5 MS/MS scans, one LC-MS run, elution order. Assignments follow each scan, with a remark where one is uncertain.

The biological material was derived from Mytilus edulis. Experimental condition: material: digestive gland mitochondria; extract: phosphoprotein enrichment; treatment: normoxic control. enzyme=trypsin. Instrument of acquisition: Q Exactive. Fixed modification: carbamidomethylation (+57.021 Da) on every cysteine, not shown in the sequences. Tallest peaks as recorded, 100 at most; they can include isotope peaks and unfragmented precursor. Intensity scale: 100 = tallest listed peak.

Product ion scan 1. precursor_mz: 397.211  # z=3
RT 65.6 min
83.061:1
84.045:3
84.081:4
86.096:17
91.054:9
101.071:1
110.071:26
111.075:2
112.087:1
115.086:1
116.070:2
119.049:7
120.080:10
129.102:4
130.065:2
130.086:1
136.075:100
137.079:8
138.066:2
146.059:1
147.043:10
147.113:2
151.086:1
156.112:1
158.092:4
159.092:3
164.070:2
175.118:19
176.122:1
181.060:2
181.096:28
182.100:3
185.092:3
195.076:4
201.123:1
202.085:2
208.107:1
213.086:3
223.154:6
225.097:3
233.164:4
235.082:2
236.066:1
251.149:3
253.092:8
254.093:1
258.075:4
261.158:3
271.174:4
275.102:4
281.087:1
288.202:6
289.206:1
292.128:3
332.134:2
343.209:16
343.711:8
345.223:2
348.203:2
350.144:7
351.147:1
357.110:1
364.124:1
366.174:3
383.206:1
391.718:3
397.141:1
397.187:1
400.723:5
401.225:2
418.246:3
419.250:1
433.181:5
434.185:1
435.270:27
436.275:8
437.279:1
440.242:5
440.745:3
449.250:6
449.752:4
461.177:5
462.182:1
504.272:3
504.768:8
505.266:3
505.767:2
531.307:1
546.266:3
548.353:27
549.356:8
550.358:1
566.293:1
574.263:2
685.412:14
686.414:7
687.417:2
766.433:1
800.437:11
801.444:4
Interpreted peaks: no ion series assigned
Peptide call: no reliable match

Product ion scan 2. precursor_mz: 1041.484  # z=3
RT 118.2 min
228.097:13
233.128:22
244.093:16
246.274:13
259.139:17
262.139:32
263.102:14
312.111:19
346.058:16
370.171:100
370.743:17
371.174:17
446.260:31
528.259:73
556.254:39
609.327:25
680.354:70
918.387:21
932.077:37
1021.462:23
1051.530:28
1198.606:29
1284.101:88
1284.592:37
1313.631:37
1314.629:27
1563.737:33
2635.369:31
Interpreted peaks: no ion series assigned
Peptide call: none found

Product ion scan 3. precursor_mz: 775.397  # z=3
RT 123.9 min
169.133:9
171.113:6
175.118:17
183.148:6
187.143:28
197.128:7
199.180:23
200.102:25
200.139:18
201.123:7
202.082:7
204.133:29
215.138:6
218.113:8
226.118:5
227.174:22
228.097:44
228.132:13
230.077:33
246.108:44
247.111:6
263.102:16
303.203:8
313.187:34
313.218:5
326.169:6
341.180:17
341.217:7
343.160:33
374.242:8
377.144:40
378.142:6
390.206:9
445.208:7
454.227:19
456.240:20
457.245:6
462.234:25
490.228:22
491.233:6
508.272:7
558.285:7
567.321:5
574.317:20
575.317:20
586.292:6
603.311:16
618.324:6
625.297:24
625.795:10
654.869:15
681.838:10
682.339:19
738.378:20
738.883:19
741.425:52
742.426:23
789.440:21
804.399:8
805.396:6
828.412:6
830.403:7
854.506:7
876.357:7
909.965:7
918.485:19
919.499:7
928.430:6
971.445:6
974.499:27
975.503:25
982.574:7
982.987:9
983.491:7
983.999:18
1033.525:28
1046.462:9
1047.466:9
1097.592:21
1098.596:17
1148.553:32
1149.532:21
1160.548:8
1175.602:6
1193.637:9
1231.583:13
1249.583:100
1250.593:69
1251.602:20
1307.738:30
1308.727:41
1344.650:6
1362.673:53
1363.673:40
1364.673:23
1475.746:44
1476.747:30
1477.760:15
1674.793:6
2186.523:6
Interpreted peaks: no ion series assigned
Peptide call: unassigned

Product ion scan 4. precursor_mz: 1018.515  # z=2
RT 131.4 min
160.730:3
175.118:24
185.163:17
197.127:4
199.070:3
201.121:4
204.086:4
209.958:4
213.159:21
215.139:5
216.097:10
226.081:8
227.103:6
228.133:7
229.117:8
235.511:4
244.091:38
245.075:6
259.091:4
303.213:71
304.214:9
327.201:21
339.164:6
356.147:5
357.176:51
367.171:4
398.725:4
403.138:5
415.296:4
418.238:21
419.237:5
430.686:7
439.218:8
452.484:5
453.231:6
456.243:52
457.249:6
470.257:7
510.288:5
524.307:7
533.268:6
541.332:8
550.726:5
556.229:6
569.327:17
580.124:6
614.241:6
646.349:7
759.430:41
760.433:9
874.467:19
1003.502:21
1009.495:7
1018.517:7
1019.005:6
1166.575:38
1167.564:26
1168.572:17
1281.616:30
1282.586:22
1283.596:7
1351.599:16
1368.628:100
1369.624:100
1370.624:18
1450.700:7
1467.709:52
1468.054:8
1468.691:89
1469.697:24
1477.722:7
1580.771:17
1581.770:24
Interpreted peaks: no ion series assigned
Peptide call: unidentified

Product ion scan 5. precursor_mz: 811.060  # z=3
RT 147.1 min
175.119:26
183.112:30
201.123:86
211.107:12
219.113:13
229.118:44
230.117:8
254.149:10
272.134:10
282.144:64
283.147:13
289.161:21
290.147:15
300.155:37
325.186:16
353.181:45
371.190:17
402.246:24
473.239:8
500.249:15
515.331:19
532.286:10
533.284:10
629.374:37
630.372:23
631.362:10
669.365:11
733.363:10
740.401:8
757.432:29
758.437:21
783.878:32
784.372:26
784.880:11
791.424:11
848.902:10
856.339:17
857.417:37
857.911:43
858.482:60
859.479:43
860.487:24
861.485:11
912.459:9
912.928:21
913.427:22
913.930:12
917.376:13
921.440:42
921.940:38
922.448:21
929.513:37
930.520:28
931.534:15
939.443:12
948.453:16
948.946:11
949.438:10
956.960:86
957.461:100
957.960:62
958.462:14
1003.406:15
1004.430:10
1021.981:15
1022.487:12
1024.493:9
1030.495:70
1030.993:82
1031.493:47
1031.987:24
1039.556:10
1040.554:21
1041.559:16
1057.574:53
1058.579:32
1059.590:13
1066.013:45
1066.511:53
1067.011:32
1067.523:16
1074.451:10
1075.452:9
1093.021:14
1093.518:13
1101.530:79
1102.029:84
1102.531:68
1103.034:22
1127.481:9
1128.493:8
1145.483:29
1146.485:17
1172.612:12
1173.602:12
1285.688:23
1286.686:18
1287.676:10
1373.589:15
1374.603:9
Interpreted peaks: no ion series assigned
Peptide call: no reliable match